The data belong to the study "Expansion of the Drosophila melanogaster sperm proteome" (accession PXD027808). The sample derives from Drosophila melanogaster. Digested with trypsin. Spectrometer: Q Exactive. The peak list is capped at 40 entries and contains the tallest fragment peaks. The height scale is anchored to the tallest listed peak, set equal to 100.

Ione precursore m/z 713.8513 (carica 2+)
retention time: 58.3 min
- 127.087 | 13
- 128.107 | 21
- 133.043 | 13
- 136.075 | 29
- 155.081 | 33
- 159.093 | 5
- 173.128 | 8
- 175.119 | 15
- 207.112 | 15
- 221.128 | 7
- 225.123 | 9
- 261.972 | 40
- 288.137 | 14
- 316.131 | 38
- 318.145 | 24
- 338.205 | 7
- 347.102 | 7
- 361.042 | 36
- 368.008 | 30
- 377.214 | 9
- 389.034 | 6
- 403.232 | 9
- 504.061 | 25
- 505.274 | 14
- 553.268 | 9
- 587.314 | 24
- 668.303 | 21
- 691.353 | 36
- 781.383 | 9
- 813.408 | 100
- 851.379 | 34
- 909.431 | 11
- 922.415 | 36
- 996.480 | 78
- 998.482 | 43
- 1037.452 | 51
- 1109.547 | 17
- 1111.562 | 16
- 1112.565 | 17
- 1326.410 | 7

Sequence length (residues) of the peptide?
It contains 12 residues.

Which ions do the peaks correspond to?
175.119: y1 +R, 553.268: y4 +YQS, 668.303: y5 +D, 781.383: y6 +L, 909.431: y7 +Q, 996.480: y8 +S, 1109.547: y9 +L, 155.081: b2 +GP, 318.145: b3 +Y, 127.087: a2, 136.075: Y immonium

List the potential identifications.
1) GPYLSQLDYQSR (0.99)

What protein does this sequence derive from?
pyruvate kinase (CG7362-RA, G4LU60), residues 59 to 70; the same sequence is also encoded elsewhere (other genes: 1).